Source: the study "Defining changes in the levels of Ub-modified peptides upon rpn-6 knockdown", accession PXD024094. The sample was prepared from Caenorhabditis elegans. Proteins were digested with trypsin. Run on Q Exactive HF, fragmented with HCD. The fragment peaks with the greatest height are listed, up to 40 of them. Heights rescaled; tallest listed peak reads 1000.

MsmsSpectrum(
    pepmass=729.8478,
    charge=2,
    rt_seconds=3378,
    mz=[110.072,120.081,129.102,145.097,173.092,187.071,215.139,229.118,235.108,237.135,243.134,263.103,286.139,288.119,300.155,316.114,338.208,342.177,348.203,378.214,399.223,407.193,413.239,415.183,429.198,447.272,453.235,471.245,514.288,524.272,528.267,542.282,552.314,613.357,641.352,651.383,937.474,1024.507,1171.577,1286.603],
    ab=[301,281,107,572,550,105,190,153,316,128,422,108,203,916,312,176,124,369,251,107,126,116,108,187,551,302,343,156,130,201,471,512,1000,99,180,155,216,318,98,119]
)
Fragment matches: y3 +HVS 342.177, y5 +PL 552.314, y6 +V 651.383, y9 +GND 937.474, y10 +S 1024.507, y11 +F 1171.577, y12 +D 1286.603, b2 +TA 173.092, b3 +D 288.119, a2 145.097, AD internal 187.071, FS internal 235.108, HV internal 237.135, DF internal 263.103, PLH internal 348.203, VPLH internal 447.272, Imm-H 110.072, Imm-F 120.081
Interpretation: TADFSGNDVPLHVS
Posterior probability: 99%
Runners-up: none close
Mods: none
Formula: C63H95N17O23
Explained intensity: 55%
Bonds covered: 7 of 13
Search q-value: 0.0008
Neutral mass: 1457.681 Da
Termini: one end was not made by the enzyme